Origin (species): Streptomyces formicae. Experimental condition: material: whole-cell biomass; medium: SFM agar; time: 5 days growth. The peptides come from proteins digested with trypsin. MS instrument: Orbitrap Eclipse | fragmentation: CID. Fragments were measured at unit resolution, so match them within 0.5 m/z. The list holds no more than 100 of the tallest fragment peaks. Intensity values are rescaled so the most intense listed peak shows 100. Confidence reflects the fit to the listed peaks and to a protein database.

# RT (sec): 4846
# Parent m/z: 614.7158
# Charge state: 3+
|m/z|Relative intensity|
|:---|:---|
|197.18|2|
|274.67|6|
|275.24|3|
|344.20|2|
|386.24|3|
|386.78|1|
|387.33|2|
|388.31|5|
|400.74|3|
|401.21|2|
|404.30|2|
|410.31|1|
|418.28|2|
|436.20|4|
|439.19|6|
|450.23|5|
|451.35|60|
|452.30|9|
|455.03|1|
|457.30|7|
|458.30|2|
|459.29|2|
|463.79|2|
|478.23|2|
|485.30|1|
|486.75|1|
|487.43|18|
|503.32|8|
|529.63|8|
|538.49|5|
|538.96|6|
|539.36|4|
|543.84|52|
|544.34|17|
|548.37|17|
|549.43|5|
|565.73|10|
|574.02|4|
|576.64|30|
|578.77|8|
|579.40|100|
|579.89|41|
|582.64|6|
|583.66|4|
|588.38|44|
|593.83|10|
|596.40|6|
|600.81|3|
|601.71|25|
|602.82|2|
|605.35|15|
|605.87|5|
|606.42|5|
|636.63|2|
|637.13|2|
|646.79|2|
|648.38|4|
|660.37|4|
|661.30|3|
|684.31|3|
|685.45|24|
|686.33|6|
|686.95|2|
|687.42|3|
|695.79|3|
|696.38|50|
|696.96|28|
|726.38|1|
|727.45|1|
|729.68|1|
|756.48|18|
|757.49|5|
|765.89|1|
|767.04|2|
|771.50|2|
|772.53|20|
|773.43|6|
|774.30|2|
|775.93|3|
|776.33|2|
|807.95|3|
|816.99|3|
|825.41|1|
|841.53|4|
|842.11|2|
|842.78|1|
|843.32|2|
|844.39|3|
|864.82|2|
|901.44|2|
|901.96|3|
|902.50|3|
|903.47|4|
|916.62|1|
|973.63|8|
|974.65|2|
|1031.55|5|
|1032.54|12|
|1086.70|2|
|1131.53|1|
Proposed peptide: (tmtpro)-VVLGVSGGIAAYK(tmtpro)
Conf.: 0.99
Alternative assignments: -
Formula: C73[13C]14H146N16[15N]4O22 | Monoisotopic mass: 1841.1272 Da | Error: -0.9 ppm | Cleavages seen: 8 of 12 | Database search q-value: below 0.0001 | Protein match: Coenzyme A biosynthesis bifunctional protein CoaBC (coaBC, A0A291Q443) | Protein positions: 7-19 | Protein's organism: Streptomyces formicae | Precursor neutral mass: 1841.126 Da
Peak identities:
mz,ion
404.30,b1
451.35,y1
452.30,y1 13C
487.43,b8 2+
503.32,b2
543.84,b9 2+
576.64,y9-H2O 2+
579.40,b10 2+
588.38,a3
596.40,y2-H2O
605.35,y10-NH3 2+ or y10-H2O 2+
685.45,y3
686.33,y3 13C
696.38,b12 2+
756.48,y4
757.49,y4 13C
772.53,b5
773.43,b5 13C
841.53,b6-H2O
916.62,b7
973.63,b8
974.65,b8 13C
1086.70,b9